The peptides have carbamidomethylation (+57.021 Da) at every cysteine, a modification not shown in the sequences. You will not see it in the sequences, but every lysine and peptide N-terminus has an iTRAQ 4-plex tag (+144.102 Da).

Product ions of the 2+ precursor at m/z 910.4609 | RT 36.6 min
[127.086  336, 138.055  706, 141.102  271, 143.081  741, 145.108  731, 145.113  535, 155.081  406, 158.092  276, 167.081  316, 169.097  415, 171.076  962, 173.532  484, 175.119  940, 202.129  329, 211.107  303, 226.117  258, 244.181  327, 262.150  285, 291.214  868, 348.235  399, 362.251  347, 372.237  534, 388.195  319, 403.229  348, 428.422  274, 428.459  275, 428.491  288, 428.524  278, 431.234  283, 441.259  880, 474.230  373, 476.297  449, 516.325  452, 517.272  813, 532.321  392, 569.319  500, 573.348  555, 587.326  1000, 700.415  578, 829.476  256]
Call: VQSQLQAM[+15.9949]QENVER
Confidence: 99%
Close rivals: n/a
Modified residues: oxidation on M8
Molecular formula: C71[13C]3H126N23[15N]O27S
Theoretical neutral mass: 1818.9016 Da
Cleavages seen: 7 of 13
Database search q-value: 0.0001
Protein match: Laminin subunit alpha-5 (LAMA5, O15230)
Position in protein: 2646-2659
Order not shown by the fragments: S3-Q4, Q6-E10, V12-E13
Interpreted peaks: b4 = 587.326, y1 = 175.119, b3-H2O = 441.259, y4 = 517.272, intact tag = 145.108, b5 = 700.415, b2 = 372.237, b4-H2O = 569.319, y3 = 403.229, b1 = 244.181, y1-NH3 = 158.092

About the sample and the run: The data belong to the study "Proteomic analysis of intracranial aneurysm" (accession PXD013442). Sampled organism(s): Homo sapiens. Sample details: material: brain vessel tissue; groups in itraq mix: control and three intracranial aneurysm subgroups (pooled). Protein digestion was performed with trypsin. Tandem mass spectra were obtained on LTQ Orbitrap by means of HCD fragmentation.